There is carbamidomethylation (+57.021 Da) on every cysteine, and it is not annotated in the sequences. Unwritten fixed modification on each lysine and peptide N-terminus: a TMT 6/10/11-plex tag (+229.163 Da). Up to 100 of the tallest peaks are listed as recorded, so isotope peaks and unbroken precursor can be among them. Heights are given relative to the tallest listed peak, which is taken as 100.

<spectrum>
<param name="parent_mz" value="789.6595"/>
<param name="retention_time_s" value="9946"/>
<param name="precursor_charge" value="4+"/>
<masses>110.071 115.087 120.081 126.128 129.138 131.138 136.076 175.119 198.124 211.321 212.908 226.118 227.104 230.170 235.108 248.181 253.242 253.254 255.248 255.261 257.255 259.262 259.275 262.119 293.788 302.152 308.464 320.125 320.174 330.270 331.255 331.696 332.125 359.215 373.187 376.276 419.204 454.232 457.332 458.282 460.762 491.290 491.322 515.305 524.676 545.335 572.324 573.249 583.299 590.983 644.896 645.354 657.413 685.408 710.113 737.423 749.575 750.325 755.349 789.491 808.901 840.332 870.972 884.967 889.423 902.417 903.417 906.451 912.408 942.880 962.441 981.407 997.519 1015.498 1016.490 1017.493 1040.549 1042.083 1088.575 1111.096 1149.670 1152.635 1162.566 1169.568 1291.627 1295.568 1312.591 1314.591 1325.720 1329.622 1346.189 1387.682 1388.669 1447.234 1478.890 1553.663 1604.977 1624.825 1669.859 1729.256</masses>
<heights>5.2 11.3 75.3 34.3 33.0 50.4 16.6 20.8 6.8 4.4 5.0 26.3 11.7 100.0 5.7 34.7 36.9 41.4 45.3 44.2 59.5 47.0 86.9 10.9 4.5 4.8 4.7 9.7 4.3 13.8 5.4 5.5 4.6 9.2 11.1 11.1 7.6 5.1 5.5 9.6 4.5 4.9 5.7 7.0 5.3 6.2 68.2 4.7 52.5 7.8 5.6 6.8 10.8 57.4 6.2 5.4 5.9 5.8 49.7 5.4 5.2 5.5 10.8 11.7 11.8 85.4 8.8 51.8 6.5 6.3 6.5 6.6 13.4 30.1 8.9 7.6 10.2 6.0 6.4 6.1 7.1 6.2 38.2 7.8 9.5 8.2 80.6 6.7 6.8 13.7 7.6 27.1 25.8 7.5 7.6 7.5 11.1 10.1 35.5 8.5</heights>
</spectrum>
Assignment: RFEEDQYDKVPQFIFGDFNFR
Probability: 99%
Other possibilities: -
Modified residues: only the fixed ones
Error: +5.4 ppm
Explained intensity: 46%
Bond coverage: 11 of 20
Species: Mytilus galloprovincialis
Order taken from the database: R1-E3, E4-D5, Q6-D8, P11-Q12, G16-D17, F18-F20
Peaks accounted for: 120.081: F immonium | 126.128: reporter ion | 129.138: reporter ion | 131.138: reporter ion | 136.076: Y immonium | 175.119: y1 | 230.170: intact tag | 320.125: int(FGD) | 331.696: b3^2 | 373.187: int(PQF) | 419.204: y3-NH3 | 583.299: y4 | 645.354: b3-NH3 | 755.349: y6 | 884.967: b10^2 | 889.423: b5-NH3 | 902.417: y7 | 903.417: y7 13C | 906.451: b5 | 997.519: b12^2 | 1015.498: y8 | 1162.566: y9 | 1295.568: b8-NH3 | 1312.591: b8 | 1387.682: y11 | 1669.859: b9

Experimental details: This sample is of Mytilus galloprovincialis origin. The study tests how two cryoprotectants, dimethyl sulfoxide and ethylene glycol, affect Mediterranean mussel oocytes, either alone with flash freezing or followed by monitored slow freezing, against seawater controls. Oocytes from four females were split into five treatments. The 20 samples were TMT-labelled and pooled, so each run holds a mix of conditions. Enzyme used for proteolysis: trypsin. Run on LTQ Orbitrap Elite.